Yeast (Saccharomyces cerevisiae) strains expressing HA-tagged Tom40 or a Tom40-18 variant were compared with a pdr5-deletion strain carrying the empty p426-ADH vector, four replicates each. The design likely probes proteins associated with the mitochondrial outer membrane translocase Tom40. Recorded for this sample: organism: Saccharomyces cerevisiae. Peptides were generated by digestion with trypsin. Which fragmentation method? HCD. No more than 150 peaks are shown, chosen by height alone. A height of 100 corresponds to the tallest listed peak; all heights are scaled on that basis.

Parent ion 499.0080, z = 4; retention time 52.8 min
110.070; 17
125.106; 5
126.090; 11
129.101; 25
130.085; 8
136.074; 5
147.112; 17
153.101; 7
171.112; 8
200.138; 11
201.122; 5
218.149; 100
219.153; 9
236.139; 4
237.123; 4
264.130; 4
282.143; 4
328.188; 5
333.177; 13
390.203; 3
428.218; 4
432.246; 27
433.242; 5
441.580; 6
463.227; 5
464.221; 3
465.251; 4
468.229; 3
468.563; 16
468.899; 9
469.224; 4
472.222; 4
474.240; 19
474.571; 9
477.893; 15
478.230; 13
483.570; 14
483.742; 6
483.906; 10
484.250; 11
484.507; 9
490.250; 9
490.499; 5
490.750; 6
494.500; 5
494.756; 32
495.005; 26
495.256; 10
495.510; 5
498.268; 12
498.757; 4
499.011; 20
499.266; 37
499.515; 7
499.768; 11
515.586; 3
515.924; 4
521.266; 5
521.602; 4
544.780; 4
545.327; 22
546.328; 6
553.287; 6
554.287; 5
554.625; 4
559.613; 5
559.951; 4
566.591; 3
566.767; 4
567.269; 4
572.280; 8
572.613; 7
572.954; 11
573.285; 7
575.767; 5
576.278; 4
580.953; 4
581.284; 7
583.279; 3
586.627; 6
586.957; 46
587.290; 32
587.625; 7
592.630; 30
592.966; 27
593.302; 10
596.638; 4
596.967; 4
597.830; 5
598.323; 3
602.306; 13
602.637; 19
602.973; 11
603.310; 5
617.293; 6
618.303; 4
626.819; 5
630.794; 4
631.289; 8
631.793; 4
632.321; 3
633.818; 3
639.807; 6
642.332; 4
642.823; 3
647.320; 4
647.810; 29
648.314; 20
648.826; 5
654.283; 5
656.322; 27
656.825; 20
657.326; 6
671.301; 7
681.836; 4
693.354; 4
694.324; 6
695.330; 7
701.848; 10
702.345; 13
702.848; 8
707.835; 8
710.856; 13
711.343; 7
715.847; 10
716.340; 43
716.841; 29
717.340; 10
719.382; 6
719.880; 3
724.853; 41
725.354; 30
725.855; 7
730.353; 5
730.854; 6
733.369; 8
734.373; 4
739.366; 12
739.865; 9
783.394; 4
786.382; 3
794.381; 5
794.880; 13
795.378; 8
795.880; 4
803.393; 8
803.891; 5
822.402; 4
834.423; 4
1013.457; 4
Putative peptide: [Acetyl]-KQEQDQIRNEHIVDAK
Probability correct: 85%
Other possibilities: another sequence or form (15%)
Modifications: acetylation on the N-terminus | Calculated monoisotopic mass: 1992.0025 Da | Mass error: +0.2 ppm | Explained intensity: 56% | Backbone bonds with an ion: 11 of 15 | Measured neutral mass: 1992.003 Da | Order not shown by the fragments: Q2-E3, I7-E10
Assignments:
110.070 → imm H
129.101 → y1-H2O
130.085 → y1-NH3
147.112 → y1
171.112 → b1
200.138 → y2-H2O
201.122 → y2-NH3
218.149 → y2
219.153 → y2 isotope
282.143 → b2-NH3
328.188 → internal IVD
333.177 → y3
428.218 → b3
432.246 → y4
441.580 → y11+++
483.570 → b11+++
483.906 → b11+++ isotope
494.500 → p-H2O++++
494.756 → p-NH3++++
495.005 → p-NH3++++ isotope
495.256 → p-NH3++++ 2nd isotope
495.510 → p-NH3++++ 3rd isotope
499.011 → p++++
499.266 → p++++ isotope
499.515 → p++++ 2nd isotope
499.768 → p++++ 3rd isotope
521.266 → b12+++
521.602 → b12+++ isotope
545.327 → y5
546.328 → y5 isotope
583.279 → b9-NH3++
592.630 → b14+++
592.966 → b14+++ isotope
593.302 → b14+++ 2nd isotope
597.830 → y10++
647.320 → b10-H2O++
647.810 → b10-NH3++
648.314 → b10-NH3++ isotope
654.283 → b5-NH3
656.322 → b10++
656.825 → b10++ isotope
657.326 → b10++ 2nd isotope
671.301 → b5
710.856 → y12-NH3++
715.847 → b11-H2O++
716.340 → b11-NH3++
716.841 → b11-NH3++ isotope
717.340 → b11-NH3++ 2nd isotope
719.382 → y12++
719.880 → y12++ isotope
724.853 → b11++
725.354 → b11++ isotope
725.855 → b11++ 2nd isotope
783.394 → y13++
822.402 → b13-NH3++